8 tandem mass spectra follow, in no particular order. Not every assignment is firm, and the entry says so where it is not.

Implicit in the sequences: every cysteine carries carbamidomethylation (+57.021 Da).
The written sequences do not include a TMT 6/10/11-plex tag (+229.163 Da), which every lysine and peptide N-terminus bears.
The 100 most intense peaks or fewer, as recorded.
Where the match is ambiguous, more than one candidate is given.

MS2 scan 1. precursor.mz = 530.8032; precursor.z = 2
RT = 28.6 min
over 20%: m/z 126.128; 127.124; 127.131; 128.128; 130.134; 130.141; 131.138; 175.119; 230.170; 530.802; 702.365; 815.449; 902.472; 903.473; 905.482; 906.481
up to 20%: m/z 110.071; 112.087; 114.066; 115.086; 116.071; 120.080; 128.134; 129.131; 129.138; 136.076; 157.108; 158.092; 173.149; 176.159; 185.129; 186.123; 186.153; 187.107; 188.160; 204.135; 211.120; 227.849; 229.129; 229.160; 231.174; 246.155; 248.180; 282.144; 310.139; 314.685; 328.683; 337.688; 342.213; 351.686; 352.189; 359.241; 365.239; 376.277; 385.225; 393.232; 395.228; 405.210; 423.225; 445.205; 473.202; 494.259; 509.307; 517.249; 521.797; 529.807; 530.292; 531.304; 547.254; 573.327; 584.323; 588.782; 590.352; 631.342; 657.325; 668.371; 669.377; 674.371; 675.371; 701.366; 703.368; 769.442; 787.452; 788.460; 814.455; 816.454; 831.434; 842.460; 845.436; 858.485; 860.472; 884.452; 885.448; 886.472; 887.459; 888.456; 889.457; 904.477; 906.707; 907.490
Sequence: no confident match
Observed mass: 1059.592 Da

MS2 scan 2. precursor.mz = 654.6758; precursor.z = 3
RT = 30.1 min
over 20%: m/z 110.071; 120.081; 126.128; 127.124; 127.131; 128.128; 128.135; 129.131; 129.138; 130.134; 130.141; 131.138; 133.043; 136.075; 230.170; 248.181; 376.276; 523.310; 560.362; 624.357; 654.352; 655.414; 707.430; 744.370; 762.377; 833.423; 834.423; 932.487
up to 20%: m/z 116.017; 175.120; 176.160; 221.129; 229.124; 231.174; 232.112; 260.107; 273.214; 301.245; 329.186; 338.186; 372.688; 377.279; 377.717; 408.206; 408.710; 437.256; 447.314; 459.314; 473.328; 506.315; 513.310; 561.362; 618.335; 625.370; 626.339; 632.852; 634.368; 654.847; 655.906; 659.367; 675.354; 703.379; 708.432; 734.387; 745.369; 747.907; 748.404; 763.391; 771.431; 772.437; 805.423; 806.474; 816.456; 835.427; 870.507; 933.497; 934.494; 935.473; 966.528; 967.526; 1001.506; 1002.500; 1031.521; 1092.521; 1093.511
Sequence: GTTEGSAVCVFTM[Oxidation]K [secure, 99%]
Precursor error: +2.6 ppm
Matched intensity: 70%
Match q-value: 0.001
Organism: Homo sapiens
Observed mass: 1961.006 Da
Annotation: 376.276 (y1); 523.310 (y2); 624.357 (y3); 771.431 (y4); 870.507 (y5); 618.335 (b4); 675.354 (b5); 762.377 (b6); 833.423 (b7); 932.487 (b8); 1092.521 (b9); 459.314 (y2-CH4SO); 560.362 (y3-CH4SO); 707.430 (y4-CH4SO); 966.528 (y6-CH4SO); 744.370 (b6-H2O); 734.387 (a6); 805.423 (a7); 120.081 (immonium F); 133.043 (immonium C(cam)); 230.170 (intact tag); 126.128 (reporter ion); 127.124 (reporter ion); 127.131 (reporter ion); 128.128 (reporter ion); 128.135 (reporter ion); 129.131 (reporter ion); 129.138 (reporter ion); 130.134 (reporter ion); 130.141 (reporter ion); 131.138 (reporter ion); 231.174 (intact tag M+1); 377.279 (y1 M+1); 561.362 (y3-CH4SO M+1); 708.432 (y4-CH4SO M+1); 745.369 (b6-H2O M+1); 772.437 (y4 M+1); 834.423 (b7 M+1); 835.427 (b7 M+2); 933.497 (b8 M+1); 934.494 (b8 M+2); 967.526 (y6-CH4SO M+1)

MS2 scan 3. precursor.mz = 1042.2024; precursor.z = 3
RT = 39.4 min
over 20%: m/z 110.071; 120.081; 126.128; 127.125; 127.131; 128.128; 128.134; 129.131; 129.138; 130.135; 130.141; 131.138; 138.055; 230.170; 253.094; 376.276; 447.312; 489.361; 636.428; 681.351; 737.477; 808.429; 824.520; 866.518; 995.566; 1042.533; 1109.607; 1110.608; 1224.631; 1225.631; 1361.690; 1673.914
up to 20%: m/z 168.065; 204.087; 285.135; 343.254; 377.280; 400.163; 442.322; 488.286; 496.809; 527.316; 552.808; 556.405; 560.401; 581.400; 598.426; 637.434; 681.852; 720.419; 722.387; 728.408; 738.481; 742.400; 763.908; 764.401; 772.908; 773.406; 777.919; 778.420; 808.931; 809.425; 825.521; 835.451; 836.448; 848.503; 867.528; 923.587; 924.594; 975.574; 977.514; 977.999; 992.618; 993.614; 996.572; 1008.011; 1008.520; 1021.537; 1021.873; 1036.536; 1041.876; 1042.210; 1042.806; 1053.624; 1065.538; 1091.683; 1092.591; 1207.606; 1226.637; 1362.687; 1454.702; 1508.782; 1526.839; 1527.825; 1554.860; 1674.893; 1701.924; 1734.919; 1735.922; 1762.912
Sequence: LVRPEVDVM[Oxidation]CTAFHDNEETFLK [secure, 99%]
Precursor error: +2.5 ppm
Matched intensity: 70%
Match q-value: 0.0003
Organism: Homo sapiens
Observed mass: 3123.585 Da
Annotation: 376.276 (y1); 489.361 (y2); 636.428 (y3); 737.477 (y4); 866.518 (y5); 995.566 (y6); 1109.607 (y7); 1224.631 (y8); 1361.690 (y9); 681.351 (y9++); 343.254 (b1); 442.322 (b2); 598.426 (b3); 824.520 (b5); 923.587 (b6); 848.503 (y5-H2O); 1207.606 (y8-NH3); 581.400 (b3-NH3); 253.094 (internal HD); 285.135 (internal FH); 400.163 (internal FHD); 110.071 (immonium H); 120.081 (immonium F); 230.170 (intact tag); 126.128 (reporter ion); 127.125 (reporter ion); 127.131 (reporter ion); 128.128 (reporter ion); 128.134 (reporter ion); 129.131 (reporter ion); 129.138 (reporter ion); 130.135 (reporter ion); 130.141 (reporter ion); 131.138 (reporter ion); 377.280 (y1 M+1); 637.434 (y3 M+1); 681.852 (y9++ M+1); 738.481 (y4 M+1); 825.521 (b5 M+1); 867.528 (y5 M+1); 924.594 (b6 M+1); 996.572 (y6 M+1); 1110.608 (y7 M+1); 1225.631 (y8 M+1); 1226.637 (y8 M+2); 1362.687 (y9 M+1)

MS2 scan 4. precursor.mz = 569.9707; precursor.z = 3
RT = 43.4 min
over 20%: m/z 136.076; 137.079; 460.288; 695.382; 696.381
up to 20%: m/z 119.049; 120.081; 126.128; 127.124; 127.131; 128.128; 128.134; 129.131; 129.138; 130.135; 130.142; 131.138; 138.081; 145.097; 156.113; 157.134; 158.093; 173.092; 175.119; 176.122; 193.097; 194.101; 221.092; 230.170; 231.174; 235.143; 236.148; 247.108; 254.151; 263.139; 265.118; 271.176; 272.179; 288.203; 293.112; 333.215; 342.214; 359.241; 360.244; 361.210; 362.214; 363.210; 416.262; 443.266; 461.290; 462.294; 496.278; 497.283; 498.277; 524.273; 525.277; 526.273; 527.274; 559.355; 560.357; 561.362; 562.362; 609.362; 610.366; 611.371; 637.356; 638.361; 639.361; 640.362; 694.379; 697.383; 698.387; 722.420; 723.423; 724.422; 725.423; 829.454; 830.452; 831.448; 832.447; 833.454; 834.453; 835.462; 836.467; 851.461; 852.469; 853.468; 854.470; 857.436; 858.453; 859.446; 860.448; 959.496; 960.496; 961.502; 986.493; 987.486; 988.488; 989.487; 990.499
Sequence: MYLGYEYVTAIR [secure, 99%]
Precursor error: -0.1 ppm
Matched intensity: 53%
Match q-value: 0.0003
Organism: Homo sapiens
Observed mass: 1706.890 Da
Annotation: 175.119 (y1); 288.203 (y2); 359.241 (y3); 460.288 (y4); 559.355 (y5); 722.420 (y6); 851.461 (y7); 361.210 (b1); 524.273 (b2); 637.356 (b3); 694.379 (b4); 857.436 (b5); 986.493 (b6); 158.093 (y1-NH3); 271.176 (y2-NH3); 342.214 (y3-NH3); 443.266 (y4-NH3); 333.215 (a1); 496.278 (a2); 609.362 (a3); 145.097 (internal TA-CO); 173.092 (internal TA); 193.097 (internal GY-CO); 221.092 (internal GY); 235.143 (internal YV-CO); 263.139 (internal YV); 265.118 (internal YE-CO); 293.112 (internal YE); 136.076 (immonium Y); 230.170 (intact tag); 126.128 (reporter ion); 127.124 (reporter ion); 127.131 (reporter ion); 128.128 (reporter ion); 128.134 (reporter ion); 129.131 (reporter ion); 129.138 (reporter ion); 130.135 (reporter ion); 130.142 (reporter ion); 131.138 (reporter ion); 137.079 (immonium Y M+1); 138.081 (immonium Y M+2); 176.122 (y1 M+1); 194.101 (internal GY-CO M+1); 231.174 (intact tag M+1); 236.148 (internal YV-CO M+1); 272.179 (y2-NH3 M+1); 362.214 (b1 M+1)

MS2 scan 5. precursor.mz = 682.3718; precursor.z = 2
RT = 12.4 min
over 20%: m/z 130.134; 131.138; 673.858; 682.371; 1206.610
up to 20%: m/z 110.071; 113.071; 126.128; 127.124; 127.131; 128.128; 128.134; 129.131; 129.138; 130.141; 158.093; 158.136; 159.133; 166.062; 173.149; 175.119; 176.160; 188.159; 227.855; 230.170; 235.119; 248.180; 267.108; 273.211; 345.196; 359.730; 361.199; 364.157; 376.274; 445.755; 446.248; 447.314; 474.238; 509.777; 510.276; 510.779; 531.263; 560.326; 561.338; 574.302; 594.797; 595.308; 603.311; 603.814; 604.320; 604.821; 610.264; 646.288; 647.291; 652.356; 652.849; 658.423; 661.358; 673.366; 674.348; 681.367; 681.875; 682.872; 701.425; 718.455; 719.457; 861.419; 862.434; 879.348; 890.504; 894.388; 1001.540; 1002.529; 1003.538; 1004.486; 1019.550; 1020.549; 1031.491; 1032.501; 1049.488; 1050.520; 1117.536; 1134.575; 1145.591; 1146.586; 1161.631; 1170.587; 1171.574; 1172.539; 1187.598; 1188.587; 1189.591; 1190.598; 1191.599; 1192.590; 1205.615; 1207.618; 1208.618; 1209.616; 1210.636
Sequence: DEGDKWR [secure, 98%]
Precursor error: -0.5 ppm
Matched intensity: 66%
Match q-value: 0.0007
Organism: Schistosoma japonicum
Observed mass: 1362.729 Da
Annotation: 175.119 (y1); 361.199 (y2); 718.455 (y3); 890.504 (y5); 445.755 (y5++); 1019.550 (y6); 510.276 (y6++); 345.196 (b1); 474.238 (b2); 531.263 (b3); 646.288 (b4); 1003.538 (b5); 158.093 (y1-NH3); 701.425 (y3-NH3); 1001.540 (y6-H2O); 1002.529 (y6-NH3); 446.248 (a2); 673.366 (precursor-H2O++); 673.858 (precursor-NH3++); 682.371 (precursor++); 230.170 (intact tag); 126.128 (reporter ion); 127.124 (reporter ion); 127.131 (reporter ion); 128.128 (reporter ion); 128.134 (reporter ion); 129.131 (reporter ion); 129.138 (reporter ion); 130.134 (reporter ion); 130.141 (reporter ion); 131.138 (reporter ion); 510.779 (y6++ M+1); 647.291 (b4 M+1); 682.872 (precursor++ M+1); 719.457 (y3 M+1); 1020.549 (y6 M+1)

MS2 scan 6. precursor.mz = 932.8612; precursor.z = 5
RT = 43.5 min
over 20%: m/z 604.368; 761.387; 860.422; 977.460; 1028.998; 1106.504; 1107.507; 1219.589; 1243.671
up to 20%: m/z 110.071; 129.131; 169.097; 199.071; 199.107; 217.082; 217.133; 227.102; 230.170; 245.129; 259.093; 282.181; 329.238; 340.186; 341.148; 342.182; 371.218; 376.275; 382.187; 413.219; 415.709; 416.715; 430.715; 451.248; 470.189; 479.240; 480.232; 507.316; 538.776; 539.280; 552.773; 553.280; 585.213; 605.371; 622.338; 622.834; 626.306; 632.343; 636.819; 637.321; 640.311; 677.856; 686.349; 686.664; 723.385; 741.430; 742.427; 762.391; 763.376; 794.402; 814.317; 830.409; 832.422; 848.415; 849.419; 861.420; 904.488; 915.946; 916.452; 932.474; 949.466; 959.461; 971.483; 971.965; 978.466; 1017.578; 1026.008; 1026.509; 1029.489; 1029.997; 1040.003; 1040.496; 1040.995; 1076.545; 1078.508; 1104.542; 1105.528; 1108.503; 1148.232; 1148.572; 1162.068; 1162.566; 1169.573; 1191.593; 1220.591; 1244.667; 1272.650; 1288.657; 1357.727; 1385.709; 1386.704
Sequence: VSSEESEEIPPFHPFHPFPALPENEDTQPELYHPMK [secure, 99%]
Precursor error: +0.5 ppm
Matched intensity: 75%
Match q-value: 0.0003
Organism: Homo sapiens
Observed mass: 4659.270 Da
Annotation: 376.275 (y1); 507.316 (y2); 604.368 (y3); 741.430 (y4); 371.218 (y4++); 904.488 (y5); 1017.578 (y6); 1243.671 (y8); 622.338 (y8++); 794.402 (y11++); 915.946 (y13++); 1028.998 (y15++); 1169.573 (y18++); 329.238 (b1); 632.343 (b4); 761.387 (b5); 848.415 (b6); 977.460 (b7); 1106.504 (b8); 1219.589 (b9); 971.483 (b15++); 1040.003 (b16++); 1162.068 (b18++); 677.856 (y9-NH3++); 971.965 (y14-NH3++); 1076.545 (y16-H2O++); 830.409 (b6-H2O); 959.461 (b7-H2O); 949.466 (a7); 1078.508 (a8); 1191.593 (a9); 169.097 (internal PA); 199.071 (internal SE-H2O); 199.107 (internal PE-CO); 217.082 (internal SE); 217.133 (internal PF-CO); 227.102 (internal PE); 245.129 (internal PF); 259.093 (internal EE); 282.181 (internal PAL); 340.186 (internal EIP); 341.148 (internal PEN); 342.182 (internal PPF); 382.187 (internal PFH); 413.219 (internal PFPA); 470.189 (internal PENE); 479.240 (internal PPFH); 585.213 (internal PENED); 626.306 (internal PFHPF); 640.311 (internal PELYH); 110.071 (immonium H); 230.170 (intact tag); 129.131 (reporter ion); 605.371 (y3 M+1); 622.834 (y8++ M+1); 742.427 (y4 M+1); 762.391 (b5 M+1); 849.419 (b6 M+1); 916.452 (y13++ M+1); 978.466 (b7 M+1); 1040.496 (b16++ M+1); 1040.995 (b16++ M+2); 1107.507 (b8 M+1); 1108.503 (b8 M+2); 1162.566 (b18++ M+1); 1220.591 (b9 M+1); 1244.667 (y8 M+1)

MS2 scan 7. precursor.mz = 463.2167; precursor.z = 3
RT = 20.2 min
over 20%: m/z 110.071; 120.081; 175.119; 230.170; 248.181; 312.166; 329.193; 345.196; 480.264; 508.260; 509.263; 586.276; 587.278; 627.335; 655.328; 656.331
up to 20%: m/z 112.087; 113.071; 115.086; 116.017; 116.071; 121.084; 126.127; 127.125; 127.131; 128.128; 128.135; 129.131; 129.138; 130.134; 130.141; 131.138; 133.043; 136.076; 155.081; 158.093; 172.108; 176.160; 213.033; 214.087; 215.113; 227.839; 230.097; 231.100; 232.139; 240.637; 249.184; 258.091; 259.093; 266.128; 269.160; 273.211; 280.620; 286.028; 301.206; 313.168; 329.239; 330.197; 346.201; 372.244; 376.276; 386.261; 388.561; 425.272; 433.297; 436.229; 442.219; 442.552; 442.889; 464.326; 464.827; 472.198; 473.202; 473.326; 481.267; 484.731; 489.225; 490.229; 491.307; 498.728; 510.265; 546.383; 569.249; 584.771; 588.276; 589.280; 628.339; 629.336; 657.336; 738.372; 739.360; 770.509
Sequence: DYFM[Oxidation]PCPGR [secure, 99%]
Precursor error: +1.4 ppm
Matched intensity: 77%
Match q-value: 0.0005
Organism: Homo sapiens
Observed mass: 1386.628 Da
Annotation: 175.119 (y1); 232.139 (y2); 329.193 (y3); 489.225 (y4); 586.276 (y5); 345.196 (b1); 508.260 (b2); 655.328 (b3); 158.093 (y1-NH3); 215.113 (y2-NH3); 312.166 (y3-NH3); 472.198 (y4-NH3); 569.249 (y5-NH3); 480.264 (a2); 627.335 (a3); 155.081 (internal PG); 230.097 (internal PC-CO); 258.091 (internal PC); 112.087 (immonium R-NH3); 120.081 (immonium F); 133.043 (immonium C(cam)); 136.076 (immonium Y); 230.170 (intact tag); 126.127 (reporter ion); 127.125 (reporter ion); 127.131 (reporter ion); 128.128 (reporter ion); 128.135 (reporter ion); 129.131 (reporter ion); 129.138 (reporter ion); 130.134 (reporter ion); 130.141 (reporter ion); 131.138 (reporter ion); 121.084 (immonium F M+1); 231.100 (internal PC-CO M+1); 259.093 (internal PC M+1); 313.168 (y3-NH3 M+1); 330.197 (y3 M+1); 346.201 (b1 M+1); 473.202 (y4-NH3 M+1); 481.267 (a2 M+1); 509.263 (b2 M+1); 510.265 (b2 M+2); 587.278 (y5 M+1); 588.276 (y5 M+2); 589.280 (y5 M+3); 628.339 (a3 M+1); 656.331 (b3 M+1); 657.336 (b3 M+2)

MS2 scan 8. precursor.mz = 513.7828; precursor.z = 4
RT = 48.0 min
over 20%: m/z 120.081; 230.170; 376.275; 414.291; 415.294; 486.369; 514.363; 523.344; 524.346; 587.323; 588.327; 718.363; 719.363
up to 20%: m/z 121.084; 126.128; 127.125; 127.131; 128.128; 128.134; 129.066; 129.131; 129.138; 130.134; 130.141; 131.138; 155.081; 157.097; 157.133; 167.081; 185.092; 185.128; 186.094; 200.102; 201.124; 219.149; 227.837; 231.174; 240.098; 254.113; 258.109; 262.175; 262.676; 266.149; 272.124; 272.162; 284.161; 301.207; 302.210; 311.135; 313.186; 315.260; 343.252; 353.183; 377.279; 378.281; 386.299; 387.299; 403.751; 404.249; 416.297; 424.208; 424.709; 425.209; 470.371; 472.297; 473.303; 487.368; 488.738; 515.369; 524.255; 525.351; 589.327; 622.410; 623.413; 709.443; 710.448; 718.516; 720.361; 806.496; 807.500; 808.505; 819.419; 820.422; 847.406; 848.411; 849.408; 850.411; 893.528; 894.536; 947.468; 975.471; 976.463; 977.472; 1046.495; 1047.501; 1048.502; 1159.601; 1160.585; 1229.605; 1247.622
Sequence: LEDMEQALSPSVFK [secure, 99%]
Precursor error: +0.3 ppm
Matched intensity: 67%
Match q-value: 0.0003
Organism: Homo sapiens
Observed mass: 2051.102 Da
Annotation: 376.275 (y1); 523.344 (y2); 262.175 (y2++); 622.410 (y3); 709.443 (y4); 806.496 (y5); 403.751 (y5++); 893.528 (y6); 343.252 (b1); 472.297 (b2); 587.323 (b3); 718.363 (b4); 847.406 (b5); 975.471 (b6); 1046.495 (b7); 315.260 (a1); 947.468 (a6); 157.097 (internal SP-CO); 157.133 (internal AL-CO); 167.081 (internal SP-H2O); 185.092 (internal SP); 185.128 (internal AL); 200.102 (internal QA); 201.124 (internal LS); 240.098 (internal EQ-H2O); 254.113 (internal SPS-H2O); 258.109 (internal EQ); 266.149 (internal PSV-H2O); 272.124 (internal SPS); 272.162 (internal ALS); 284.161 (internal PSV); 313.186 (internal QAL); 120.081 (immonium F); 230.170 (intact tag); 126.128 (reporter ion); 127.125 (reporter ion); 127.131 (reporter ion); 128.128 (reporter ion); 128.134 (reporter ion); 129.131 (reporter ion); 129.138 (reporter ion); 130.134 (reporter ion); 130.141 (reporter ion); 131.138 (reporter ion); 121.084 (immonium F M+1); 186.094 (internal SP M+1); 231.174 (intact tag M+1); 262.676 (y2++ M+1); 377.279 (y1 M+1); 378.281 (y1 M+2); 404.249 (y5++ M+1); 473.303 (b2 M+1); 524.346 (y2 M+1); 525.351 (y2 M+2); 588.327 (b3 M+1); 589.327 (b3 M+2); 623.413 (y3 M+1); 710.448 (y4 M+1); 719.363 (b4 M+1); 720.361 (b4 M+2); 848.411 (b5 M+1); 849.408 (b5 M+2); 850.411 (b5 M+3)

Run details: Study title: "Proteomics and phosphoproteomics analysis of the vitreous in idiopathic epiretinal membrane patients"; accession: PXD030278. Species of origin: Homo sapiens. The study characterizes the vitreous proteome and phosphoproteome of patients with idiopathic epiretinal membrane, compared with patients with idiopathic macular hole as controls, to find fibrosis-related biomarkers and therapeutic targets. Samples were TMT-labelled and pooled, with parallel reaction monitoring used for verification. Conditions of this sample: material: vitreous humor. The digesting enzyme was trypsin. For these measurements the instrument was Orbitrap Exploris 480 and fragmentation was done by HCD.